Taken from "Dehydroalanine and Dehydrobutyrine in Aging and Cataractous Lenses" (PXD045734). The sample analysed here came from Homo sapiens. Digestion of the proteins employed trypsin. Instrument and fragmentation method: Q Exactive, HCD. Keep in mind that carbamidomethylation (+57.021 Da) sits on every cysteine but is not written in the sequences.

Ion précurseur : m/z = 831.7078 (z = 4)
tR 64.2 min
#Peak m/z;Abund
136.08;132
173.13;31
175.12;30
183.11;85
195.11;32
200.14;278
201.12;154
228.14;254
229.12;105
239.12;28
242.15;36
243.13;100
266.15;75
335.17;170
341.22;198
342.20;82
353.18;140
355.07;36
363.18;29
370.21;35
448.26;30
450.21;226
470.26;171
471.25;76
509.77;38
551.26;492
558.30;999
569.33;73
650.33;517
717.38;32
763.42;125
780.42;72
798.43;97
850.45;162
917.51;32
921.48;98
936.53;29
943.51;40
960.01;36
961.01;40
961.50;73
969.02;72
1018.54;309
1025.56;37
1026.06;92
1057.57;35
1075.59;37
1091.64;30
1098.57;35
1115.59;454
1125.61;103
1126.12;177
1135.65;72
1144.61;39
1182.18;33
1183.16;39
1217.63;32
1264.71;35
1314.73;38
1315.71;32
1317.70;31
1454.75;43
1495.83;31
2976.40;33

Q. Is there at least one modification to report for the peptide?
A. No, none.

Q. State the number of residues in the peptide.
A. It contains 30 residues.

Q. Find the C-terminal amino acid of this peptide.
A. Residue: arginine (R).

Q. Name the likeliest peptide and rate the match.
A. NLLEVQTYISILQQIIHTTPPASIVTSGMR
Posterior probability: 99%
Runners-up: none in contention

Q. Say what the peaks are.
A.
y11²⁺ 558.30
y6 650.33
y5 551.26
y11 1115.59
y10 1018.54
a2 200.14
b2 228.14
y4 450.21
b3 341.22
y21²⁺ M+1 1126.12
b4 470.26
y8 850.45
internal IS 201.12
internal PPAS 353.18
immonium Y 136.08
y7 763.42
internal EV 229.12
y21²⁺ 1125.61
internal LE 243.13
y9 921.48
b7 798.43
internal IS-H2O 183.11
internal LEV 342.20
internal PPA 266.15
b8 961.50
b5 569.33
b7-H2O 780.42
y18²⁺ 969.02
y14 1454.75
b10-NH3 1144.61
y10²⁺ 509.77
y19²⁺ 1025.56
y18-H2O²⁺ 960.01
internal LQ 242.15
internal LQQ 370.21
b9-NH3 1057.57
y11-NH3 1098.57
y22²⁺ 1182.18
internal PP 195.11
internal IS-CO 173.13
y13 1317.70
y1 175.12
y3 363.18
internal HT 239.12

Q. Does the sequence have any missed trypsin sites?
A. None present.

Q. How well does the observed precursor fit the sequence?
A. Compared with the calculated m/z (831.7063), the error amounts to +1.9 ppm.

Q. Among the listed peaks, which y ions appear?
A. y1, y3, y4, y5, y6, y7, y8, y9, y10, y11, y13, y14, y18, y19, y21 and y22.

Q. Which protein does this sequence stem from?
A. Filensin (BFSP1, Q12934), residues 179 to 208.